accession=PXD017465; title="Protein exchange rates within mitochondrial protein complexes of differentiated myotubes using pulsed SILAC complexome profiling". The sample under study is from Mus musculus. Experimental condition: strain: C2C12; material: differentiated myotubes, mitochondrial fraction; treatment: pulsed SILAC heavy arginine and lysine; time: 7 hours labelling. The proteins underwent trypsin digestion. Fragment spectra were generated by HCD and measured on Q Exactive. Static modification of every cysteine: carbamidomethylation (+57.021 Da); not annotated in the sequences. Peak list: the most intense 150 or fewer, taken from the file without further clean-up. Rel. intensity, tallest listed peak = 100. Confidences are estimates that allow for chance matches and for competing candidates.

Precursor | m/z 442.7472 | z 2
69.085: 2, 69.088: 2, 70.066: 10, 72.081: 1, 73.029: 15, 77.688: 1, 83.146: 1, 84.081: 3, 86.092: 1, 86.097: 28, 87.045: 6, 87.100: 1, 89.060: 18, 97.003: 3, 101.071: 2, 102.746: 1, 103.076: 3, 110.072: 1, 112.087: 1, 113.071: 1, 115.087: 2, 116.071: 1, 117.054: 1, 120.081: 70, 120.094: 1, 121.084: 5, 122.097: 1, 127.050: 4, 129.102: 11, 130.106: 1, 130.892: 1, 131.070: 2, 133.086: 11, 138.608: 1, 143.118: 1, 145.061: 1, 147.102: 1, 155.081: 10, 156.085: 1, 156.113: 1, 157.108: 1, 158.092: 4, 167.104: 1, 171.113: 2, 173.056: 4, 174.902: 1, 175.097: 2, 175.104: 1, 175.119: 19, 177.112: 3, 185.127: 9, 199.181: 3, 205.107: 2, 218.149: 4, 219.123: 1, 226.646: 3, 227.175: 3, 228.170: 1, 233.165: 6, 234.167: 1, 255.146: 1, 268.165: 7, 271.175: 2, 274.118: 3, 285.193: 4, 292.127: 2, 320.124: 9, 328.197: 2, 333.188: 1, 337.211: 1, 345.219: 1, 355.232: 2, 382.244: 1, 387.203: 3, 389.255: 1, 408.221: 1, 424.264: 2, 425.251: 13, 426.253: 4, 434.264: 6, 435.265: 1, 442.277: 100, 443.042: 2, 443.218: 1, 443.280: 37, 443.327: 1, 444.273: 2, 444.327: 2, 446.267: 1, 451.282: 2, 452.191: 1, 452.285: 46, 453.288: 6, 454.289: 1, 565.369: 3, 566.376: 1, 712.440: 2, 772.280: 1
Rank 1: GDFIPGLR[+10.0083] (highly likely)
Precursor mass error: +0.8 ppm; Intensity explained: 39%; Bond coverage: 5 of 7; Neutral mass: 883.480 Da; Residues whose order the peaks leave open: G1-D2, G6-L7
Annotation: 185.127 (y1 +R[+10.0083]) | 355.232 (y3 +GL) | 452.285 (y4 +P) | 226.646 (y4²⁺) | 565.369 (y5 +I) | 712.440 (y6 +F) | 173.056 (b2 +GD) | 320.124 (b3 +F) | 145.061 (a2) | 292.127 (a3) | 143.118 (internal GL-CO) | 155.081 (internal PG) | 171.113 (internal GL) | 268.165 (internal IPG) | 70.066 (immonium P) | 86.097 (immonium L/I) | 120.081 (immonium F) | 87.100 (immonium L/I+i) | 121.084 (immonium F+i) | 156.085 (internal PG+i) | 453.288 (y4+i) | 454.289 (y4+2i) | 566.376 (y5+i)